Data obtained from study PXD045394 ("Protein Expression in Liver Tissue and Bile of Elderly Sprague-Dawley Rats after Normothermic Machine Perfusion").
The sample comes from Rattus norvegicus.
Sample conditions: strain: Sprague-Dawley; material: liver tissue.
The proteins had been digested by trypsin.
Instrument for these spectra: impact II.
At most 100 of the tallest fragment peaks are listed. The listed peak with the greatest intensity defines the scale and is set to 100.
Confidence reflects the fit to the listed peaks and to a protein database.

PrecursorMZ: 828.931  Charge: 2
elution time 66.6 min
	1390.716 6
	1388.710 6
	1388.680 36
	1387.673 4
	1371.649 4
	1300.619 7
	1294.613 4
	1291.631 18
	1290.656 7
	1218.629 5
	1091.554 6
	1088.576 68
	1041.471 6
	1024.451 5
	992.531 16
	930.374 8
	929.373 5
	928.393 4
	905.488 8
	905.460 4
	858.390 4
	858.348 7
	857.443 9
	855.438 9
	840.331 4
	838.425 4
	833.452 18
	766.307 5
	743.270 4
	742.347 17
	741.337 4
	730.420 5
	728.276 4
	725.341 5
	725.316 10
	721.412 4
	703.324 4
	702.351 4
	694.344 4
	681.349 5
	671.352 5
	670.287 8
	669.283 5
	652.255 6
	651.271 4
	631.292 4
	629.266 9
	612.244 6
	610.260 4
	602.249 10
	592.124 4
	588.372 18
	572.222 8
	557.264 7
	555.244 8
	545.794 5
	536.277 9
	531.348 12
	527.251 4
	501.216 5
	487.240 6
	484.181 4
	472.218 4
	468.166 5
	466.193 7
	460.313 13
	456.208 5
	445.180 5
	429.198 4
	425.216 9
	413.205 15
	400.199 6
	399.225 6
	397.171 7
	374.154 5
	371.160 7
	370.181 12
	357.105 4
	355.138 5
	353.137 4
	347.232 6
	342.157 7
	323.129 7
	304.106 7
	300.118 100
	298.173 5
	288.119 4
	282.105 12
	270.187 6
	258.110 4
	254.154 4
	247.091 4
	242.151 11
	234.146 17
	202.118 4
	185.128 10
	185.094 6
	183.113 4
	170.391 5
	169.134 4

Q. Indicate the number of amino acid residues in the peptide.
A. The peptide is 17 residues long.

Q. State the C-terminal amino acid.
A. Residue: lysine (K).

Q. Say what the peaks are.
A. 234.146 y2, 347.232 y3, 460.313 y4, 531.348 y5, 588.372 y6, 833.452 y8, 1088.576 y11, 1290.656 y13, 1387.673 y14, 694.344 y14^2, 536.277 y11-17^2, 242.151 GAL internal, 300.118 PSD internal, 397.171 PSDP internal, 413.205 IPSD internal, 501.216 PSANM internal, 555.244 PSDPSA internal

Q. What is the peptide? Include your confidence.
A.
1. VGIPSDPSANMGALISK: secure, 99%